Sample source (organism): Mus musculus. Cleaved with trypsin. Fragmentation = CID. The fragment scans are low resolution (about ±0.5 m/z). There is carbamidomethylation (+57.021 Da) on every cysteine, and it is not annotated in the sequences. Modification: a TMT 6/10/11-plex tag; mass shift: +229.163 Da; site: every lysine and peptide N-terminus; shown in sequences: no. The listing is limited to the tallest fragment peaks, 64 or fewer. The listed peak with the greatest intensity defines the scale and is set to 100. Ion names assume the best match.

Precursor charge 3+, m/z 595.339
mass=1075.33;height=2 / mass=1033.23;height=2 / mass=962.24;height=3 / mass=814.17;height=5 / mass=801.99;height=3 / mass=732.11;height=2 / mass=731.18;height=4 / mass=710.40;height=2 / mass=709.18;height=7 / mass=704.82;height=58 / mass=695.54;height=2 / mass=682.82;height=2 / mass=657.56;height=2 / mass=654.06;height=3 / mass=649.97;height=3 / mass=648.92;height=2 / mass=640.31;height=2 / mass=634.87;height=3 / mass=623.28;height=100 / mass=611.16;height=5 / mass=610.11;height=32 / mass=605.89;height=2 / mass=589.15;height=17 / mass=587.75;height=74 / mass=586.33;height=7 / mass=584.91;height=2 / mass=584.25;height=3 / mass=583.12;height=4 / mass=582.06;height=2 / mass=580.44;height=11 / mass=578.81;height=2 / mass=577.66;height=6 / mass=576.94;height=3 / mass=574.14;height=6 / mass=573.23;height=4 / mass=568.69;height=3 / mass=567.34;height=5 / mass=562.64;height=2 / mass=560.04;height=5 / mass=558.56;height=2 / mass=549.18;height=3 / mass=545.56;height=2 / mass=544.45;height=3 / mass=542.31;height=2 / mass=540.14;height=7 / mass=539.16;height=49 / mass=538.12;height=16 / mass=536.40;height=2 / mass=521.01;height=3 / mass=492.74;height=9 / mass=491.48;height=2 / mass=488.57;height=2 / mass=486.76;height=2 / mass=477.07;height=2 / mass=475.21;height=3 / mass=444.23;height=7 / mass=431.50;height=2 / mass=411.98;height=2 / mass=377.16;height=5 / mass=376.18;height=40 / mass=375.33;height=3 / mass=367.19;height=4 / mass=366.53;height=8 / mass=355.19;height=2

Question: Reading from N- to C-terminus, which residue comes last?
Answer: Lysine, symbol K.

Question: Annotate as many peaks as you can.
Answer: 376.18 [y1] | 539.16 [y2] | 610.11 [y3] | 709.18 [y4] | 444.23 [b2] | 962.24 [b7] | 1075.33 [b8] | 538.12 [b8++] | 587.75 [b9++] | 623.28 [b10++] | 704.82 [b11++] | 589.15 [parent-H2O+++] | 377.16 [y1 isotope] | 540.14 [y2 isotope] | 611.16 [y3 isotope]

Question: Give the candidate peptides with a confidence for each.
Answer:
1) TLPSSSCLVAYK | secure

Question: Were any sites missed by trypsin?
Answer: No missed cleavages.

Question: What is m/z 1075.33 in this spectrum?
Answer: The peak at m/z 1075.33 comes from b8, that is, the first 8 residues (TLPSSSCL), charge 1+.

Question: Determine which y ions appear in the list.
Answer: y1, y2, y3 and y4.